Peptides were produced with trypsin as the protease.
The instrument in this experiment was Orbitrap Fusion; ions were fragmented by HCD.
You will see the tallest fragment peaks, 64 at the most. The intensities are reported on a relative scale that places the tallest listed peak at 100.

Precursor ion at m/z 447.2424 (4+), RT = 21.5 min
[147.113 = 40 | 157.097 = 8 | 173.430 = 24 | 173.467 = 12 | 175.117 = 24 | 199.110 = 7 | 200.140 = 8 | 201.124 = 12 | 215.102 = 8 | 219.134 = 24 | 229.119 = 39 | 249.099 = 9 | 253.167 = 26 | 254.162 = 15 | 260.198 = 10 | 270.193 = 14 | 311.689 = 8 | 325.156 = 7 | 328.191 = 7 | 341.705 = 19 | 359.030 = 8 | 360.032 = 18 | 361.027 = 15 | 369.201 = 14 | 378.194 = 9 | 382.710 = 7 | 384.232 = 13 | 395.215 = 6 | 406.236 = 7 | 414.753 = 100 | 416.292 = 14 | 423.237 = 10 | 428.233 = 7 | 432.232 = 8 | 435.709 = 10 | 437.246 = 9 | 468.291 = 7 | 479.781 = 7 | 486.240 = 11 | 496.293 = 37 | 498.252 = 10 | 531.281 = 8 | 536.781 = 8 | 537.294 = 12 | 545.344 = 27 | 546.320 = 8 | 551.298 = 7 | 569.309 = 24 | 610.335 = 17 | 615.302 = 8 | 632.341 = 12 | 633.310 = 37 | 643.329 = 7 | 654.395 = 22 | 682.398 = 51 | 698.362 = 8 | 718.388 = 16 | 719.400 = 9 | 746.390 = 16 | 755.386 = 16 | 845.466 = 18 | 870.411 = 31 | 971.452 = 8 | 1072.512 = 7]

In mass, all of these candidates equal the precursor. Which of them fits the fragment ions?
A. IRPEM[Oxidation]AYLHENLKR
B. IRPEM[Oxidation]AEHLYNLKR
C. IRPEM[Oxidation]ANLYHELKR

C fits best. Ion matches (b and y): 5 for A, 5 for B and 11 for C.

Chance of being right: 99%
Annotated peaks: 175.117 (y1), 200.140 (y3-NH3 2+), 253.167 (b2-NH3), 270.193 (b2), 341.705 (y5 2+), 416.292 (y3), 423.237 (y6 2+), 468.291 (a4), 479.781 (y7 2+), 496.293 (b4), 545.344 (y4), 643.329 (b5), 682.398 (y5), 845.466 (y6)